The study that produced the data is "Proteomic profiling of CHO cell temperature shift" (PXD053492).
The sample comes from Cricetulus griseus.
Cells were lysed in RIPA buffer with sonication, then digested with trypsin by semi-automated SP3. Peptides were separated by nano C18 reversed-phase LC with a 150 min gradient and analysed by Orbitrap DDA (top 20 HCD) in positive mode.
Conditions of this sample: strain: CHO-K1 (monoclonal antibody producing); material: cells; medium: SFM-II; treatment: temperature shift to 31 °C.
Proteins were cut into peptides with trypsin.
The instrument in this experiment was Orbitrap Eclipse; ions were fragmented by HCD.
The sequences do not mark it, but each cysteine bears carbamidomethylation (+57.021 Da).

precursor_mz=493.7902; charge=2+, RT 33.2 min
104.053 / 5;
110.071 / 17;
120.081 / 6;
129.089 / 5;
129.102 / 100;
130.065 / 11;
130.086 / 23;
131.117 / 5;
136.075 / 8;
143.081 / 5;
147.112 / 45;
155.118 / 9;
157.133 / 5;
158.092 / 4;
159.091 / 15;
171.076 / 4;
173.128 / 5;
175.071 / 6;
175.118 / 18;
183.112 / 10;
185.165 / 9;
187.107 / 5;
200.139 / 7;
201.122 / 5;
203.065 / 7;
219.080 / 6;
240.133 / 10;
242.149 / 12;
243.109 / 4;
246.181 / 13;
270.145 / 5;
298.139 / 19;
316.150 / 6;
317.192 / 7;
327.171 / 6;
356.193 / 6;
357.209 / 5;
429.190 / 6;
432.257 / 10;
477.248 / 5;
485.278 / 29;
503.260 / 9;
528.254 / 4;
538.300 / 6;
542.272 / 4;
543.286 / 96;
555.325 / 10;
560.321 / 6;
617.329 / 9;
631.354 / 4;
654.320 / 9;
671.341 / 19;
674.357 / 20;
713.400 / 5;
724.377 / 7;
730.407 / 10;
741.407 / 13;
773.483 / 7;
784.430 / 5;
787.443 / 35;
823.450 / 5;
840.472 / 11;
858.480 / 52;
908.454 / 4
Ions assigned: 129.102: y1-H2O | 543.286: y4-NH3 | 858.480: y7 | 147.112: y1 | 787.443: y6 | 485.278: precursor-NH3^2 | 130.086: y1-NH3 | 674.357: y5 | 159.091: immonium W | 246.181: y2 | 741.407: b6 | 840.472: b7 | 183.112: b2-NH3 | 432.257: y3 | 555.325: b5 | 200.139: b2 | 724.377: b6-NH3 | 538.300: b5-NH3 | 560.321: y4 | 429.190: NQW internal | 356.193: INQ internal | 823.450: b7-NH3 | 243.109: NQ internal | 528.254: NQWV internal | 542.272: INQW internal
Top candidate: KAINQWVK
Probability: 99%
Mods: none; Elemental formula: C46H75N13O11; Explained intensity: 64%; Bonds covered: 7 of 7; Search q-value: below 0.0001; Protein: Leukocyte elastase inhibitor (Serpinb1, G3GWX6); Protein's organism: Cricetulus griseus; Measured neutral mass: 985.566 Da
Probably mixed in: DSLQPEAAR, charge 2, m/z 493.75; its peaks: 175.118: y1 | 203.065: b2 | 316.150: b3 | 317.192: y3 | 671.341: y6 | 784.430: y7